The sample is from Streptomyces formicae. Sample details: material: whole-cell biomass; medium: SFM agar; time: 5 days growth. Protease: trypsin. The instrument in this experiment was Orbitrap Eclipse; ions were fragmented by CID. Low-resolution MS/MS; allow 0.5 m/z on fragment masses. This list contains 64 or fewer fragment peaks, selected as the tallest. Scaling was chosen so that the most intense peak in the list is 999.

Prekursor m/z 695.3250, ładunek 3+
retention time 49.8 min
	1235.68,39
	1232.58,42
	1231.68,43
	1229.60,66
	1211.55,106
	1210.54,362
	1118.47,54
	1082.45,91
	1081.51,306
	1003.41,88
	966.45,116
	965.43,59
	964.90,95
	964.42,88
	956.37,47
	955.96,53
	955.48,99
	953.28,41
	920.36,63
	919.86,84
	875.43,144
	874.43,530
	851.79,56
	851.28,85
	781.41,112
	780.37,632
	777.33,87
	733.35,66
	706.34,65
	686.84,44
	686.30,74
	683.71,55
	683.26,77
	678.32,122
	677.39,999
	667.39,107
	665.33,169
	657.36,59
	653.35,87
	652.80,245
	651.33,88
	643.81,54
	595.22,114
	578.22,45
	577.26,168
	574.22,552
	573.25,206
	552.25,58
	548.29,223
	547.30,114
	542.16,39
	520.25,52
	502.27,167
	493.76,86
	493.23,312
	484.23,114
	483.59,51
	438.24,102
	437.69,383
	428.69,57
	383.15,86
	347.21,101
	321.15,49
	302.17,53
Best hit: (+304.21)-SC(+57.02)LDWDEPAEGHHAR
Estimated probability: 0.99
Error: +1.4 ppm | Matched intensity: 53% | Bond coverage: 13 of 14 | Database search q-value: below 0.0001 | Protein match: Malto-oligosyltrehalose trehalohydrolase (KY5_6305c, A0A291QIP3) | Taxon: Streptomyces formicae | Neutral mass: 2082.953 Da | Stretches of unproven order: S1-C2
What each peak is: {"383.15": "y3", "520.25": "y4", "577.26": "y5", "706.34": "y6", "777.33": "y7", "874.43": "y8", "437.69": "y8^2+", "1003.41": "y9", "1118.47": "y10", "652.80": "y11^2+", "552.25": "b2", "665.33": "b3", "780.37": "b4", "966.45": "b5", "1081.51": "b6", "1210.54": "b7", "851.28": "b12^2+", "919.86": "b13^2+", "955.48": "b14^2+", "428.69": "y8-H2O^2+", "493.23": "y9-H2O^2+", "643.81": "y11-H2O^2+", "502.27": "y9^2+ or y4-H2O", "578.22": "y5 iso1", "781.41": "b4 iso1", "875.43": "y8 iso1", "1082.45": "b6 iso1", "1211.55": "b7 iso1"}